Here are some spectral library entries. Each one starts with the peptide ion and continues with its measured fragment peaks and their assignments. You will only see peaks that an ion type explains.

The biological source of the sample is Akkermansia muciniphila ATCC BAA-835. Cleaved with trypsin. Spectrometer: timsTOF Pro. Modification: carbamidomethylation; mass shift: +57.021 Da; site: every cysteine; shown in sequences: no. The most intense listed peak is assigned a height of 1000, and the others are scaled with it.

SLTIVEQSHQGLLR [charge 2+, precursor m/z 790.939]
284.161	21 (b3-H2O)
302.169	24 (b3)
397.243	39 (b4-H2O)
415.254	37 (b4)
458.305	28 (y4)
514.319	19 (b5)
534.283	10 (y9²⁺)
586.363	34 (y5)
640.357	20 (y11²⁺)
723.425	34 (y6)
810.456	33 (y7)
938.510	34 (y8)
1067.555	55 (y9)
1166.624	50 (y10)
1380.754	64 (y12)
1580.869	1000 (precursor)
Estimated confidence: 99%